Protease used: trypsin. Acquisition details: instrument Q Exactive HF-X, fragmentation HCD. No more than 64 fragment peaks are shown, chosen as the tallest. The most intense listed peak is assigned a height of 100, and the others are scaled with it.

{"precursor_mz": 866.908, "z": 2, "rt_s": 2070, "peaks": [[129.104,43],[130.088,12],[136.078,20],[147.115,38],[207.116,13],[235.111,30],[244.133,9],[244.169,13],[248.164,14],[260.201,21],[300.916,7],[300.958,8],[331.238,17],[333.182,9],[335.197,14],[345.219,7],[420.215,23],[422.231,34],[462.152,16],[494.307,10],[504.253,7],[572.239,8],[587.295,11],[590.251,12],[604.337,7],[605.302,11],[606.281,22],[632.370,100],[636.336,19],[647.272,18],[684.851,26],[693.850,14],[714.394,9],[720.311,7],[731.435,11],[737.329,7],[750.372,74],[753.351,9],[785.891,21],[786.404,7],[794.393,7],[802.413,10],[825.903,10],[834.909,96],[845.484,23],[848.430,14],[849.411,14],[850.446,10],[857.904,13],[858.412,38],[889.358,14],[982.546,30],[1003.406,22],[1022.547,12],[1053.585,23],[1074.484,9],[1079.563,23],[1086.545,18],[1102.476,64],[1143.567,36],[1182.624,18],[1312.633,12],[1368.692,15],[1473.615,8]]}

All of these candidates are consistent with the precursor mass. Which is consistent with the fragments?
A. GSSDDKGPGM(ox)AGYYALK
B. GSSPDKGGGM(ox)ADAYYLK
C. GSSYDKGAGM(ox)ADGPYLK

Which one? A, GSSDDKGPGM(ox)AGYYALK. Per candidate, the matched b and y ions number 12 for A, 3 for B and 3 for C.

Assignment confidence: very strong
Fragment annotation: 129.104 [y(1)-H2O], 130.088 [y(1)-NH3], 136.078 [immonium Y], 147.115 [y(1)], 260.201 [y(2)], 331.238 [y(3)], 462.152 [b(5)], 494.307 [y(4)], 572.239 [b(6)-H2O], 590.251 [b(6)], 604.337 [y(12)-CH4SO(2+)], 636.336 [y(12)(2+)], 647.272 [b(7)], 684.851 [y(13)-H2O(2+)], 693.850 [y(13)(2+)], 714.394 [y(6)], 834.909 [p-CH4SO(2+)], 857.904 [p-H2O(2+)], 1022.547 [y(10)-CH4SO], 1079.563 [y(11)-CH4SO], 1086.545 [y(10)], 1143.567 [y(11)], 1368.692 [y(13)-H2O], 1473.615 [b(15)]
Likely co-fragmented peptide: YAMGEEAHNVPISSTK (2+), giving 235.111 [b(2)], 248.164 [y(2)], 335.197 [y(3)], 422.231 [y(4)], 632.370 [y(6)], 845.484 [y(8)], 889.358 [b(8)], 982.546 [y(9)], 1003.406 [b(9)], 1053.585 [y(10)], 1102.476 [b(10)], 1182.624 [y(11)]